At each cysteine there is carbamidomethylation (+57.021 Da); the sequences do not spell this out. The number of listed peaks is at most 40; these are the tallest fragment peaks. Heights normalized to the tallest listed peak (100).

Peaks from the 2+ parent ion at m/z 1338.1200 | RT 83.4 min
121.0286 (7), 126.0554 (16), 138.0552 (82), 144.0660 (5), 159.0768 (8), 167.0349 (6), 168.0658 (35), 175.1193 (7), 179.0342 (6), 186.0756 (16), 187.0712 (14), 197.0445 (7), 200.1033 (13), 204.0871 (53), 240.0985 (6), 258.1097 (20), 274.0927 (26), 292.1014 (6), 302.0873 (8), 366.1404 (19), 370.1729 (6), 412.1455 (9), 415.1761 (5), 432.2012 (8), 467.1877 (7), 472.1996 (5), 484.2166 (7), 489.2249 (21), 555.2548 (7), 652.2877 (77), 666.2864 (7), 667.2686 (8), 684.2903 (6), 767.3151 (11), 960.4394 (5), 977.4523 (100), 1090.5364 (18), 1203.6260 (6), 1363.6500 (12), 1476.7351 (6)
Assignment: DAAQEPTGNNAEICLLPLDYGPCR via the M+1 peak
Match confidence: 0.90
Modifications: only the fixed ones
Chemical formula: C112H176N32O40S2
Matched intensity: 52%
Bonds covered: 12 of 23
Species: Homo sapiens
Neutral mass: 2674.225 Da (M+1 peak)
Residues the ladder does not order: D1-A2, Q4-E12, P17-L18, P22-C23
Assignments: 977.4523 [y8]; 652.2877 [y5]; 489.2249 [y4]; 258.1097 [b3]; 1090.5364 [y9]; 187.0712 [b2]; 200.1033 [internal-AQ]; 1363.6500 [y11]; 767.3151 [y6]; 432.2012 [y3]; 159.0768 [a2]; 484.2166 [internal-PTGNN]; 555.2548 [internal-PTGNNA]; 175.1193 [y1]; 370.1729 [internal-PTGN]; 1476.7351 [y12]; 1203.6260 [y10]; 240.0985 [b3-H2O]; 472.1996 [y4-NH3]; 415.1761 [y3-NH3]

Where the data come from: The sample is from Homo sapiens. Experimental condition: strain: HUVEC (primary human umbilical vein endothelial cells); material: cell culture supernatant (secretome); treatment: interleukin-1 beta; method: shotgun LC-MS/MS, Q Exactive. MS/MS fragmentation: HCD.